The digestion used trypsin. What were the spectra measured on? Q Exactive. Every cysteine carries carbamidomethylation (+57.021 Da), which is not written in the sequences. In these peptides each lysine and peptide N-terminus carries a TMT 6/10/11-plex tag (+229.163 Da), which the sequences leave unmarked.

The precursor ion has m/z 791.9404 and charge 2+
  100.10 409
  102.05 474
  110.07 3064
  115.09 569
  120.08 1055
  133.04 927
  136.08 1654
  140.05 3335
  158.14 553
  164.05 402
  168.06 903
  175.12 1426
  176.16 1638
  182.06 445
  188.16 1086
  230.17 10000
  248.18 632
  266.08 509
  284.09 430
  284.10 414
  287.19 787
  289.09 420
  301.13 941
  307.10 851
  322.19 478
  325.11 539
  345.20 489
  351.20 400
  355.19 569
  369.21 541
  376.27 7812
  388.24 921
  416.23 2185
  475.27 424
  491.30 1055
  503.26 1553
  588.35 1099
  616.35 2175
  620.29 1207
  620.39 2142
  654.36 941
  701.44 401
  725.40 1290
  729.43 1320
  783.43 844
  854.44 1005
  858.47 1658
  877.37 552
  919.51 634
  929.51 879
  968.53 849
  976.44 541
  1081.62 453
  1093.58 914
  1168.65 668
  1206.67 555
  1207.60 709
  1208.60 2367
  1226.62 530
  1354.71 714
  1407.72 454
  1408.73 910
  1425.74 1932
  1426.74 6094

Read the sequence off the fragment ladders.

Precursor: m/z 791.9404; charge: 2+; neutral mass: 1581.866 Da.

We read the y series from the C-terminus, starting from water plus a proton (19.018):
y1 376.27: +357.25 = K(+229.16)
y2 491.30: +115.03 = D
y3 654.36: +163.06 = Y
y4 725.40: +71.04 = A
y5 854.44: +129.04 = E
Remainder from the last y ion to MH+: 728.43 = unidentified residues

Series: b; read from: N-terminus; start: a proton (1.007):
b1 287.19: +286.18 = G with the terminal +229.16
b2 416.23: +129.04 = E
b3 503.26: +87.03 = S
b4 616.35: +113.09 = L/I
b5 729.43: +113.08 = L/I
b6 858.47: +129.04 = E
b7 929.51: +71.04 = A
b9 1207.60: +278.09 = a gap (could be D + Y, or F + M, or M + M(+15.99), in either order)
How far from the last b ion to MH+ minus water? 357.26 = K(+229.16)

The peptide GESLLEAYDK is the match, with a theoretical mass of 1581.866 Da. The mass differences alone cannot distinguish L from I.

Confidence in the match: 99%
Labelled peaks: imm(E) (102.05); imm(Y) (136.08); whole tag (230.17); b1 (287.19); y1 (376.27); a2 (388.24); b2 (416.23); a3 (475.27); y2 (491.30); b3 (503.26); a4 (588.35); b4 (616.35); y3 (654.36); a5 (701.44); y4 (725.40); b5 (729.43); y5 (854.44); b6 (858.47); b7 (929.51); b9 (1207.60)